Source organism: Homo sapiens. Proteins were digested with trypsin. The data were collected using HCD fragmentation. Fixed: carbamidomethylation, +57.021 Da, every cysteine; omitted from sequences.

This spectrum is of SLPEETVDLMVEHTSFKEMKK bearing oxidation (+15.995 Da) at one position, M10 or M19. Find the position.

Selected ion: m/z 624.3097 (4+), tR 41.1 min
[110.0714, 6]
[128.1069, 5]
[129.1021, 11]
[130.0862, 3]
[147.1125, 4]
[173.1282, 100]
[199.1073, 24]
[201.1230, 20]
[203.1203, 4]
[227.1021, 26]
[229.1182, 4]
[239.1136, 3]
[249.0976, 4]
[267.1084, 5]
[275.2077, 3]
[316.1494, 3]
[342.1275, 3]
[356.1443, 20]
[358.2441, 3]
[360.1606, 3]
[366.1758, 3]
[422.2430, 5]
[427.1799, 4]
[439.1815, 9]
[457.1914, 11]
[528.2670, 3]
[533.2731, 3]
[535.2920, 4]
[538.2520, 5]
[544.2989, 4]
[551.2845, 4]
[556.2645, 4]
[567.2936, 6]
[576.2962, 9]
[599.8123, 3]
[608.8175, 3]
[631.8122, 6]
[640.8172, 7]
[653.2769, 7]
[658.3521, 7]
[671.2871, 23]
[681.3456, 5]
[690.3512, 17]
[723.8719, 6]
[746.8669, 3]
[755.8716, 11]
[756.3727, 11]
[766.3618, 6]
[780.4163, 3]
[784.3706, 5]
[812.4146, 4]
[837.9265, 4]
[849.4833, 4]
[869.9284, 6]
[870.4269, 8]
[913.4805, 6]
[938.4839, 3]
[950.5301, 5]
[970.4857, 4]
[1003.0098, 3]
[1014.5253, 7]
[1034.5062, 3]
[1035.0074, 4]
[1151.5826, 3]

M19 bears the modification, and the peptide is SLPEETVDLMVEHTSFKEM[Oxidation]KK. On the basis of y9^2 at 576.2962, y10^2 at 640.8172 and y11^2 at 690.3512, the site that fits is M19, not M10.

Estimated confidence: 0.99
Peak labels: a2 = 173.1282, int. PE = 227.1021, int. PE-CO = 199.1073, int. PEETVD = 671.2871, int. PEE = 356.1443, b2 = 201.1230, y11^2 = 690.3512, int. PEET = 457.1914, b7 = 756.3727, y12^2 = 755.8716, y1-H2O = 129.1021, y9^2 = 576.2962, y14^2 isotope = 870.4269, y10^2 = 640.8172, y8 = 1014.5253, y11-CH4SO^2 = 658.3521, y9-H2O^2 = 567.2936, immonium H = 110.0714, y10-H2O^2 = 631.8122, y14^2 = 869.9284, y7 = 913.4805, y12-CH4SO^2 = 723.8719, int. EH = 267.1084, y8-CH4SO = 950.5301, b5-H2O = 538.2520, y3 = 422.2430, y11-H2O^2 = 681.3456, y4 = 551.2845, y13^2 = 812.4146, y7-CH4SO = 849.4833, y17^2 isotope = 1035.0074, y14-CH4SO^2 = 837.9265, y9-CH4SO^2 = 544.2989, b5 = 556.2645, y1 = 147.1125, int. DL = 229.1182, int. EH-H2O = 249.0976, a5 = 528.2670, int. HT = 239.1136, int. TVD = 316.1494, int. DLM = 360.1606, y3-CH4SO = 358.2441, y12-H2O^2 = 746.8669, y10-CH4SO^2 = 608.8175, y2 = 275.2077, int. VEH = 366.1758, y1-NH3 = 130.0862, y9 = 1151.5826, y13-CH4SO^2 = 780.4163, y17^2 = 1034.5062, y4-H2O = 533.2731